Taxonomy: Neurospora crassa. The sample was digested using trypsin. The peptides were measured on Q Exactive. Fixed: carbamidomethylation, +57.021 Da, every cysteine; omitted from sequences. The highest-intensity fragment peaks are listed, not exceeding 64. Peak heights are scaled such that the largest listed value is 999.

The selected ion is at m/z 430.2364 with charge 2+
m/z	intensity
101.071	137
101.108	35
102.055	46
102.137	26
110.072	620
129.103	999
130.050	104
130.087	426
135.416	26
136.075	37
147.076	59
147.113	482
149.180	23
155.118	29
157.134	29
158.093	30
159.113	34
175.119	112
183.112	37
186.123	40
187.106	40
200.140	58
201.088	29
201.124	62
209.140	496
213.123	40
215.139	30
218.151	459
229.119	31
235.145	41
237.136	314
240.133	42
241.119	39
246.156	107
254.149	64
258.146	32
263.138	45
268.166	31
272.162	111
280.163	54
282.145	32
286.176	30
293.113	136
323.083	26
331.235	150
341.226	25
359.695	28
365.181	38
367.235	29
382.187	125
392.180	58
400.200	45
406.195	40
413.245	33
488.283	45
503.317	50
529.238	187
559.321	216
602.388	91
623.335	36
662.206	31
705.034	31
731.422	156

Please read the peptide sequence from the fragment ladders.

The precursor is at m/z 430.2364, its charge is 2+, and its neutral mass is 858.458 Da.

y series read C-terminus first; origin at water plus a proton (19.018):
y1 147.113: +128.095 = K
y2 218.151: +71.038 = A
y3 331.235: +113.084 = L/I
y5 623.335: +292.100 = possibly E + Y (order not shown)
Between the last y ion and the whole peptide (MH+): 236.13 = possibly H + V (order not shown)

Start at 1.007 (a proton) and follow the b series from the N-terminus:
b2 237.136: +236.129 = possibly H + V (order not shown)
b3 400.200: +163.064 = Y
b4 529.238: +129.038 = E
The whole peptide (MH+ - H2O) lies 312.22 above the last b ion, matching a gap consistent with R + R

Combined: (236.129 Da)YELAK. These steps give only the mass of each gap. Read L as L or I.

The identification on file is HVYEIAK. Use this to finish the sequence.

HV weighs 236.127, for the gap of 236.129.
Total: 858.460 Da calculated, 858.458 Da from the precursor.

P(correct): 98%
Ions assigned: [(129.103, "y1-H2O"), (110.072, "H immonium"), (209.140, "a2"), (147.113, "y1"), (218.151, "y2"), (130.087, "y1-NH3"), (237.136, "b2"), (529.238, "b4"), (331.235, "y3"), (293.113, "int(YE)"), (382.187, "b3-H2O"), (201.124, "y2-NH3"), (200.140, "y2-H2O"), (392.180, "int(VYE)"), (102.055, "E immonium"), (400.200, "b3"), (263.138, "int(VY)"), (235.145, "int(VY-CO)"), (136.075, "Y immonium"), (623.335, "y5"), (101.108, "K immonium")]